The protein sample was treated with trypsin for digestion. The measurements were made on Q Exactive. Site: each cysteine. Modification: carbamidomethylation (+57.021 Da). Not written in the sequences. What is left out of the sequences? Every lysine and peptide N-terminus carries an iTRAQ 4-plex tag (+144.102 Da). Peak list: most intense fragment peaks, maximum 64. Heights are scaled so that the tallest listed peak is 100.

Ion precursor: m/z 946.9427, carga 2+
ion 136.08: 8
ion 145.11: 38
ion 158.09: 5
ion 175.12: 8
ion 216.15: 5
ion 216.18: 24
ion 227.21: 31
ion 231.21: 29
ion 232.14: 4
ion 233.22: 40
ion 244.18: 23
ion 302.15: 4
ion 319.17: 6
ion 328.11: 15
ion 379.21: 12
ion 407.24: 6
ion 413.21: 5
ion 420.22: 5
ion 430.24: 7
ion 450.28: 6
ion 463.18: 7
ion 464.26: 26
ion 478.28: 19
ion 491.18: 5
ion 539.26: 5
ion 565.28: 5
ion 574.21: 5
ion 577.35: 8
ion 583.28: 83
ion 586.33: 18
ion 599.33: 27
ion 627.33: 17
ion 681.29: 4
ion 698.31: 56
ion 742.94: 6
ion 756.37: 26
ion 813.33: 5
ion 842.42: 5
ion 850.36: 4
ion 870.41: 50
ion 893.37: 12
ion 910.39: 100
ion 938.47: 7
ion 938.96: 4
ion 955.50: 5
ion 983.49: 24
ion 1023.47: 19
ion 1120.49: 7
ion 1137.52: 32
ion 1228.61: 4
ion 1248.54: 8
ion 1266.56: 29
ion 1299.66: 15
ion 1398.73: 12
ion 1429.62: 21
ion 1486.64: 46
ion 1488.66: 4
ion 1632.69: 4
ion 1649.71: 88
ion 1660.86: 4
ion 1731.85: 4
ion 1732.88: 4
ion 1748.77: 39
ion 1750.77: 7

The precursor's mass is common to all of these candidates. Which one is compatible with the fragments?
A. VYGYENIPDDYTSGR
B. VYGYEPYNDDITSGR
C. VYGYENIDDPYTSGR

Answer A: VYGYENIPDDYTSGR. Per candidate, the matched b and y ions number 21 for A, 14 for B and 19 for C.

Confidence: high
Labelled peaks:
y8	910.39
y14	1649.71
y5	583.28
y6	698.31
b6	870.41
y13	1486.64
whole tag	145.11
y10	1137.52
y11	1266.56
a4	599.33
b5	756.37
b3	464.26
b7	983.49
a1	216.18
b1	244.18
y12	1429.62
y9	1023.47
b4	627.33
int. PDD	328.11
y8-NH3	893.37
Imm-Y	136.08
y11-H2O	1248.54
y1	175.12
y10-NH3	1120.49
b2	407.24
y3	319.17
y7	813.33
a6	842.42
y1-NH3	158.09
y4	420.22
int. PDDY	491.18
a7	955.50
y5-H2O	565.28
y3-NH3	302.15
y14-NH3	1632.69
y6-NH3	681.29
y2	232.14